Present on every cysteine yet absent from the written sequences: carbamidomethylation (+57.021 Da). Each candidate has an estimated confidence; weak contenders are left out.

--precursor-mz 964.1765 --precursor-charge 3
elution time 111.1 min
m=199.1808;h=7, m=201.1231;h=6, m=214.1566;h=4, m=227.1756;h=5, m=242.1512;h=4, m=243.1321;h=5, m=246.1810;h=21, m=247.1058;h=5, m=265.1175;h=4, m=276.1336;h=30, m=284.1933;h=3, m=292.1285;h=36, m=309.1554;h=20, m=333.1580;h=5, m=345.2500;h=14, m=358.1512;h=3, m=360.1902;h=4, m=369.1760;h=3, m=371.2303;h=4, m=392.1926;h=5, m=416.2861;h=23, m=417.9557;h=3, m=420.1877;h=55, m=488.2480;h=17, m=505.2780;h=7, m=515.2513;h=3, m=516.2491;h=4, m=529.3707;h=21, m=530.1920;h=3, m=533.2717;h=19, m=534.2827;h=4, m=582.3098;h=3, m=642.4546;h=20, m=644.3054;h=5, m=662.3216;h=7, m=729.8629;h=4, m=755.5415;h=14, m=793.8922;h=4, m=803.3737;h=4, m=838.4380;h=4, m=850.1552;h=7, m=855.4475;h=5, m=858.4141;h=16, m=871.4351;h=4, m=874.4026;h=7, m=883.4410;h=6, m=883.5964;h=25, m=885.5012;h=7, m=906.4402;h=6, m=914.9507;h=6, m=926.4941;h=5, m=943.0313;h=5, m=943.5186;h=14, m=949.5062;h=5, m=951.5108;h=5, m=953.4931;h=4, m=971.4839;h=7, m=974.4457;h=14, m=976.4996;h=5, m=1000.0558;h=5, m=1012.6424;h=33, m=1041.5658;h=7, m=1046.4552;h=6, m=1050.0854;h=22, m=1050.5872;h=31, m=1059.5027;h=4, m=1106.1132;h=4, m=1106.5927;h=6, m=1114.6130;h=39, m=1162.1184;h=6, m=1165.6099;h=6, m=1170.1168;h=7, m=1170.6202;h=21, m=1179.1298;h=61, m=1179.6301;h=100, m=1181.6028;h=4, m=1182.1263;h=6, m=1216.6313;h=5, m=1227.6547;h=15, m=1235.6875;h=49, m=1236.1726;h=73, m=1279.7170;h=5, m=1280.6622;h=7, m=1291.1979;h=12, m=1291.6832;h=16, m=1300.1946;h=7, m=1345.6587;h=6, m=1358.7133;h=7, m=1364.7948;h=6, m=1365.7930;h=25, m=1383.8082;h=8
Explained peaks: 246.1810 -> y2+; 345.2500 -> y3+; 416.2861 -> y4+; 529.3707 -> y5+; 642.4546 -> y6+; 755.5415 -> y7+; 883.5964 -> y8+; 1012.6424 -> y9+; 1383.8082 -> y13+; 885.5012 -> y16++; 943.0313 -> y17++; 1050.0854 -> y19++; 1114.6130 -> y20++; 1179.1298 -> y21++; 1235.6875 -> y22++; 292.1285 -> b3+; 420.1877 -> b4+; 533.2717 -> b5+; 662.3216 -> b6+; 1365.7930 -> y13-H2O+; 1041.5658 -> y19-NH3++; 1170.1168 -> y21-H2O++; 1170.6202 -> y21-NH3++; 1291.1979 -> y23-NH3++; 516.2491 -> b5-NH3+; 644.3054 -> b6-H2O+; 874.4026 -> b8-H2O+; 392.1926 -> a4+; 505.2780 -> a5+; 199.1808 -> int LL-CO; 214.1566 -> int QI-CO; 227.1756 -> int LL; 242.1512 -> int QI; 243.1321 -> int IE; 276.1336 -> int FQ; 333.1580 -> int GFQ; 1050.5872 -> y19++ iso1; 1179.6301 -> y21++ iso1
Top hit: SGFQIEETIDRETSGNLEQLLLAVVK at M+1
Chance of being right: 90%
Other possibilities: -
Intensity explained: 65%; Bond coverage: 16 of 25; Species: Homo sapiens; Precursor neutral mass: 2889.508 Da (M+1 peak)

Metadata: Organism of origin: Homo sapiens. The sample: material: lung tissue; clinical group: lung adenocarcinoma tumor; method: nanoLC-MS/MS, Q Exactive Plus, data-dependent, label-free. Ion dissociation was performed by HCD.